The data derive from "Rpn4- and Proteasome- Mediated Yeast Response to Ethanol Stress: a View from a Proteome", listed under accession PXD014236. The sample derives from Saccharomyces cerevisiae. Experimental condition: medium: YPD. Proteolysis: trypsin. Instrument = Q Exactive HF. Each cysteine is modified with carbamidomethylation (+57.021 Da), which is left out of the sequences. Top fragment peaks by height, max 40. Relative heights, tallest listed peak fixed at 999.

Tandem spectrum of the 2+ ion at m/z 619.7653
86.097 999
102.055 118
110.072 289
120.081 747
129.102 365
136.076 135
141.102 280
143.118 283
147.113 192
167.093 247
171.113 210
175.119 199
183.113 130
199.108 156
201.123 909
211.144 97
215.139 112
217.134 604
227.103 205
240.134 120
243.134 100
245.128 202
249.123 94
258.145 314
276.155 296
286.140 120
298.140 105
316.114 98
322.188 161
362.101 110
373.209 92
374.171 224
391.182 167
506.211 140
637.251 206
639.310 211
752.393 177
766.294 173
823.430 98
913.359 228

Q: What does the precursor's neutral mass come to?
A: 1237.516 Da [(m/z − 1.00728) × 2].

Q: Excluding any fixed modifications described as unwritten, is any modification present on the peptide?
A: The answer is no.

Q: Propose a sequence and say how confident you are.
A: DLPFEMDDEK (confidence 0.99)

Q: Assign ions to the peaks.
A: 86.10: imm(L/I), 102.06: imm(E), 120.08: imm(F), 129.10: y(1)-H2O, 147.11: y(1), 201.12: a(2), 211.14: internal-LP, 217.13: internal-PF-CO, 245.13: internal-PF, 258.15: y(2)-H2O, 276.16: y(2), 362.10: internal-MDD, 374.17: internal-PFE, 391.18: y(3), 506.21: y(4), 637.25: y(5), 766.29: y(6), 913.36: y(7)
Likely co-fragmented peptide: GLDEALSTFER (2+), giving 171.11: b(2), 175.12: y(1), 286.14: b(3), 639.31: y(5), 752.39: y(6), 823.43: y(7)